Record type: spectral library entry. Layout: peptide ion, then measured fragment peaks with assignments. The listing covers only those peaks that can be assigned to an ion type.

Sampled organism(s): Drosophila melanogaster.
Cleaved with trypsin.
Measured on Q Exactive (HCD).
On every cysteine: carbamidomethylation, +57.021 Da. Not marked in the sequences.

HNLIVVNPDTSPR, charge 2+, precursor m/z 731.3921
1324.716	13 (y12+)
1210.676	17 (y11+)
1097.597	16 (y10+)
984.507	22 (y9+)
885.430	17 (y8+)
786.377	12 (y7+)
672.320	10 (y6+)
460.253	41 (y4+)
365.194	22 (b3+)
347.184	33 (b3-H2O+)
272.170	9 (y2+)
255.145	21 (y2-NH3+)
252.109	55 (b2+)
235.082	14 (b2-NH3+)
228.134	16 (internal NL)
227.174	8 (internal LI)
214.118	8 (internal VN)
200.140	14 (internal NL-CO)
175.119	27 (y1+)
110.072	100 (immonium H)
ID confidence: 99%

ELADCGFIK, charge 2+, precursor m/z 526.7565
810.384	17 (y7+)
739.344	18 (y6+)
624.320	30 (y5+)
464.288	18 (y4+)
365.126	33 (internal CGF)
333.086	20 (internal DCG)
276.065	10 (internal DC)
260.197	34 (y2+)
218.060	18 (internal CG)
215.139	100 (a2+)
187.071	14 (internal AD)
147.113	63 (y1+)
133.043	10 (immonium C(cam))
130.087	37 (y1-NH3+)
129.103	70 (y1-H2O+)
120.081	93 (immonium F)
102.056	24 (a1+)
ID confidence: 99%

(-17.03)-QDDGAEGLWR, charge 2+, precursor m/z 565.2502
788.405	12 (y7+)
731.384	12 (y6+)
660.348	62 (y5+)
642.335	19 (y5-H2O+)
531.304	100 (y4+)
470.152	9 (b5+)
399.114	71 (b4+)
381.103	26 (b4-H2O+)
361.198	46 (y2+)
344.171	32 (y2-NH3+)
342.094	36 (b3+)
288.082	12 (internal DDG)
227.066	57 (b2+)
201.087	9 (internal AE)
199.072	20 (a2+)
175.119	71 (y1+)
173.056	19 (internal DG)
159.092	48 (immonium W)
158.093	20 (y1-NH3+)
102.055	11 (immonium E)
ID confidence: 99%

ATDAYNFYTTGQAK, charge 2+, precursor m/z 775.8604
1029.497	11 (y9+)
915.456	15 (y8+)
768.391	28 (y7+)
605.327	35 (y6+)
504.279	36 (y5+)
425.184	20 (internal YNF)
403.230	31 (y4+)
359.155	18 (b4+)
346.208	9 (y3+)
331.160	10 (a4+)
329.182	15 (y3-NH3+)
328.197	10 (y3-H2O+)
288.119	72 (b3+)
287.135	15 (internal TGQ)
278.113	20 (internal YN)
270.108	67 (b3-H2O+)
262.118	14 (internal NF)
235.107	11 (internal AY)
234.124	12 (internal NF-CO)
218.150	21 (y2+)
217.080	15 (internal TD)
207.112	10 (internal AY-CO)
187.071	14 (internal DA)
186.087	12 (internal GQ)
173.092	23 (b2+)
159.076	13 (internal TG)
155.081	40 (b2-H2O+)
147.113	17 (y1+)
145.097	19 (a2+)
136.076	81 (immonium Y)
129.102	100 (y1-H2O+)
120.081	16 (immonium F)
101.071	10 (immonium Q)
ID confidence: 99%